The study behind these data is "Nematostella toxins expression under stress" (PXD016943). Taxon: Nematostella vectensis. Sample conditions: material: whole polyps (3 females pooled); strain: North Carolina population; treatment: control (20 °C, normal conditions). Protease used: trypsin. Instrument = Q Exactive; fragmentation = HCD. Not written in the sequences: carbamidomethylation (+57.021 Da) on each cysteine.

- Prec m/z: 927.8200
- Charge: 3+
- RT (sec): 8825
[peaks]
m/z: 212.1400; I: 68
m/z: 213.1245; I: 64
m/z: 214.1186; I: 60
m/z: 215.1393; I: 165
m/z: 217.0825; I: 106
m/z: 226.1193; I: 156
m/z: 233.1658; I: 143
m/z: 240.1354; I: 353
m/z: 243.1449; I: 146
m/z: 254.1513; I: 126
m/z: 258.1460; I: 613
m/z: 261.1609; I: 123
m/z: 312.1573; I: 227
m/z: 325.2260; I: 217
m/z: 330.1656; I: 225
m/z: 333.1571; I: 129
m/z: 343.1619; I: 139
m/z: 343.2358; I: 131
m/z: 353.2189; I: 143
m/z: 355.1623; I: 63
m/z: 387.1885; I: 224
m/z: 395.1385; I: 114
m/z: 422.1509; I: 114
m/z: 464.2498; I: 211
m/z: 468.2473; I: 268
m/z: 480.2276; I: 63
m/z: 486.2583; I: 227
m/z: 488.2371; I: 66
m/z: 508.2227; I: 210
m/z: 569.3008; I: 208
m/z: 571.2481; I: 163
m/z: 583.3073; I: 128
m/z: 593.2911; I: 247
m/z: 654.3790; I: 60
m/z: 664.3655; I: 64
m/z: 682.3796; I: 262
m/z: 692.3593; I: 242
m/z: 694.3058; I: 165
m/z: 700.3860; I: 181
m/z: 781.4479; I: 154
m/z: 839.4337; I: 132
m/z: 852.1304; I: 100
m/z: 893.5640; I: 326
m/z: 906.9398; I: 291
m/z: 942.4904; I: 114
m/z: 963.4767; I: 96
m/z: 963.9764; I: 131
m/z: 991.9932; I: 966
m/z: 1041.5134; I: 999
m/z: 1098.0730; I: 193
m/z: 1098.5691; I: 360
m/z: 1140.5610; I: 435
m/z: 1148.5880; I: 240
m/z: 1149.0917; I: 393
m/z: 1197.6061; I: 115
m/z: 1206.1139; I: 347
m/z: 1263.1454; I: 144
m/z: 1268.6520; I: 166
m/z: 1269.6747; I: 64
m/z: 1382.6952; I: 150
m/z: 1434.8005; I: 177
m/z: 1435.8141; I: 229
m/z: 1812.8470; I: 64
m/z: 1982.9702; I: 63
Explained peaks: 464.2498 y4 | 593.2911 y5 +E | 692.3593 y6 +V | 839.4337 y7 +F | 1140.5610 y10 +VDS | 1268.6520 y11 +K | 1382.6952 y12 +N | 1812.8470 y16 | 906.9398 y16++ | 963.4767 y17++ +L | 1982.9702 y18 +G | 991.9932 y18++ | 1041.5134 y19++ +V | 1098.0730 y20++ +L | 1148.5880 y21++ +T | 1206.1139 y22++ +D | 258.1460 b3 +VGT | 486.2583 b5 +LD | 700.3860 b7 +TL | 1197.6061 y22-NH3++ | 240.1354 b3-H2O | 353.2189 b4-H2O | 468.2473 b5-H2O | 569.3008 b6-H2O | 682.3796 b7-H2O | 781.4479 b8-H2O | 215.1393 int(TL) | 217.0825 int(DT) | 243.1449 int(NK) | 312.1573 int(TLD-H2O) | 330.1656 int(TLD) | 343.1619 int(DLN) | 387.1885 int(GTLD) | 963.9764 y17++ iso1 | 1098.5691 y20++ iso1 | 1149.0917 y21++ iso1
Match: VGTLDTLVGLSDDLNKVDSFVESTTR [99%]
PTMs: none; Calculated mass: 2780.4080 Da; Precursor error: +10.8 ppm; Intensity explained: 73%; Bond coverage: 15 of 25; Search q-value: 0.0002; Organism: Nematostella vectensis; Precursor neutral mass: 2780.438 Da